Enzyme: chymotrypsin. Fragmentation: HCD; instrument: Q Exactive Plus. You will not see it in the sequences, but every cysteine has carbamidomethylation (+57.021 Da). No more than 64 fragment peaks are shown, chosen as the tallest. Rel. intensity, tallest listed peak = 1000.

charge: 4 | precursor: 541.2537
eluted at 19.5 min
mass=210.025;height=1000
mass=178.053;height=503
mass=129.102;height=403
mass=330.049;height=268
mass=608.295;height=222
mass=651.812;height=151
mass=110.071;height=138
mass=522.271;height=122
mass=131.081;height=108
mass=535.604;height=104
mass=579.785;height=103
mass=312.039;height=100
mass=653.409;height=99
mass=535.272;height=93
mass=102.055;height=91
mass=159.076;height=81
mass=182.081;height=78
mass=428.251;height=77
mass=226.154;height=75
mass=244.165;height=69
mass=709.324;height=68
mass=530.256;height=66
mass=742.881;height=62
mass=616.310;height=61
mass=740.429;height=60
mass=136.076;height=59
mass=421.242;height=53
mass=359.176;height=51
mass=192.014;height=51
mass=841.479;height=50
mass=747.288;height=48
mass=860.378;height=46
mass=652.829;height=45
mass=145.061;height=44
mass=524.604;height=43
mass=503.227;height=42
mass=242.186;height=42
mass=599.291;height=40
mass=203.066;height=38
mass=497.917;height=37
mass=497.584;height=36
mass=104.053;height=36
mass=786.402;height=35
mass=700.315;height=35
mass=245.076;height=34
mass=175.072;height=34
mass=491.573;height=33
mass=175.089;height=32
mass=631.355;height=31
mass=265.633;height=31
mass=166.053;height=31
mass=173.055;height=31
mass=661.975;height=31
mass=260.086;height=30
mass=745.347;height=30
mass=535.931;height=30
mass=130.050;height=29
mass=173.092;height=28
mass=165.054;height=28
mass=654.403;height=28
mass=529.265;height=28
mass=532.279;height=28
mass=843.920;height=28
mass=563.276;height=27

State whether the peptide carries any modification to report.
No reportable modification.

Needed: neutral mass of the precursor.
From (m/z − 1.00728) × 4 we get 2160.986 Da.

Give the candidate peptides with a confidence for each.
IKAMGDEDSGDSDTSPKPSPK
Estimated confidence: confident

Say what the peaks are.
imm. E at 102.06, imm. M at 104.05, y1-H2O+ at 129.10, y2-H2O+ at 226.15, b2+ at 242.19, y2+ at 244.17, int DSG at 260.09, y8++ at 421.24, y4+ at 428.25, y10++ at 522.27, y11++ at 579.79, b6-NH3+ at 599.29, y12++ at 608.30, b6+ at 616.31, y13++ at 651.81, y14-H2O++ at 700.32, y14++ at 709.32, y7+ at 740.43, b7+ at 745.35, y8+ at 841.48, b8+ at 860.38